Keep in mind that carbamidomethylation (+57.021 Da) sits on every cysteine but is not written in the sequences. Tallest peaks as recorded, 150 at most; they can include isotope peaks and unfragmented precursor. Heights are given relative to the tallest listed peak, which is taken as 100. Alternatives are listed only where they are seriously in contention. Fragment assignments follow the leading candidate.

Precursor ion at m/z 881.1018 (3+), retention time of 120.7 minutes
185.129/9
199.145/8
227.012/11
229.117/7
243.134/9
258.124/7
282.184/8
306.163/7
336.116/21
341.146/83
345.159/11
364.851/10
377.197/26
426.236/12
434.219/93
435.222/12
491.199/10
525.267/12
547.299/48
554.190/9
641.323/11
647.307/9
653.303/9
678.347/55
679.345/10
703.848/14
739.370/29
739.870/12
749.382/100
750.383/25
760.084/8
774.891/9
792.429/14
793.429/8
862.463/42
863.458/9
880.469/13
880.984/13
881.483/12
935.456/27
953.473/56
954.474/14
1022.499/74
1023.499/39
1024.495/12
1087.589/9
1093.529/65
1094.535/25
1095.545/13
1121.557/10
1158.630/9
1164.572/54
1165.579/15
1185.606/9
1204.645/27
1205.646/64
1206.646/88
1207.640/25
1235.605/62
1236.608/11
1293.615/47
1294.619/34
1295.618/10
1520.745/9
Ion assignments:
306.163 → y2
377.197 → y3
434.219 → y4
547.299 → y5
678.347 → y6
749.382 → y7
862.463 → y8
1022.499 → y9
1093.529 → y10
1164.572 → y11
1235.605 → y12
1520.745 → y15
199.145 → b2
641.323 → b6
953.473 → b10
1121.557 → b12
1293.615 → b14
935.456 → b10-H2O
185.129 → IA internal
229.117 → DI internal
341.146 → PAGD internal
345.159 → ACL internal
525.267 → PAGDIA internal
435.222 → y4 isotope
679.345 → y6 isotope
750.383 → y7 isotope
863.458 → y8 isotope
954.474 → b10 isotope
1023.499 → y9 isotope
1024.495 → y9 2nd isotope
1094.535 → y10 isotope
1095.545 → y10 2nd isotope
1165.579 → y11 isotope
1236.608 → y12 isotope
1294.619 → b14 isotope
1295.618 → b14 2nd isotope
Top candidate: VVADQQGGPTPAGDIAAACLAMLGAMR (0.99)
Mods: only the fixed ones
Formula: C110H185N33O36S3
Calculated monoisotopic mass: 2640.2822 Da
Bonds covered: 16 of 26
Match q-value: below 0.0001
Residues the ladder does not order: A3-Q6, G7-T10, P11-A12, G13-D14, M26-R27

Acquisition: The specimen is from Paracoccus denitrificans PD1222. Digestion: trypsin. Instrument for these spectra: Q Exactive.